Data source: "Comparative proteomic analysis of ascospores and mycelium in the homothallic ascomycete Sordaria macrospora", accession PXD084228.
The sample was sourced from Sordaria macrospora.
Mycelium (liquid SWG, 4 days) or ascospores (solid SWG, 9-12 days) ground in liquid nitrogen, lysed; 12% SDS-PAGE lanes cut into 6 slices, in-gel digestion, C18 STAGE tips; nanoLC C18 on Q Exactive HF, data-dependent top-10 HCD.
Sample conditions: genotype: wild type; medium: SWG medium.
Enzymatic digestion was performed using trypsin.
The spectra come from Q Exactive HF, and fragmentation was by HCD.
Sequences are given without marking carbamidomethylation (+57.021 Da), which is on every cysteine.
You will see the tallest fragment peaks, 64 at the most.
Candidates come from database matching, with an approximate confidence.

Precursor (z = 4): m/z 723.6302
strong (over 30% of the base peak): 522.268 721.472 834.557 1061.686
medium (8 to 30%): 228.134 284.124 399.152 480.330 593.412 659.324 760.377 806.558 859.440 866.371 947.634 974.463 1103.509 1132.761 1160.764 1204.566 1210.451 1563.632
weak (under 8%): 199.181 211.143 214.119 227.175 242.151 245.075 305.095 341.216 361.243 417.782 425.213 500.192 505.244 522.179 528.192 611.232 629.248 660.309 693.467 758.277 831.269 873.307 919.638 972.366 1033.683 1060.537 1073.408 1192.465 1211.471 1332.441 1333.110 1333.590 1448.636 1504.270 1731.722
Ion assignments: y3 = 425.213; y4 = 522.268; y5 = 659.324; y6 = 760.377; y7 = 859.440; y8 = 974.463; y9 = 1103.509; y10 = 1204.566; y11 = 1333.590; y12 = 1448.636; y13 = 1563.632; y15 = 1731.722; y15 2+ = 866.371; b4 = 480.330; b5 = 593.412; b6 = 721.472; b6 2+ = 361.243; b7 = 834.557; b7 2+ = 417.782; b8 = 947.634; b9 = 1061.686; b10 = 1160.764; y4-NH3 = 505.244; a7 = 806.558; a8 = 919.638; a9 = 1033.683; a10 = 1132.761; LI-CO internal = 199.181; PL internal = 211.143; NV internal = 214.119; LI internal = 227.175; IN internal = 228.134; LQ internal = 242.151; DE internal = 245.075; PAD internal = 284.124; LIN internal = 341.216; PADD internal = 399.152; PADDE internal = 528.192
Possible sequences:
- RPLILQLINVPADDETEDVTHPSYR (almost certain, 99%)
Formula: C127H203N35O42 | Mass error: +3.2 ppm | Taxon: Sordaria macrospora | Precursor neutral mass: 2890.492 Da | Stretches of unproven order: R1-I4, P11-A12, S23-R25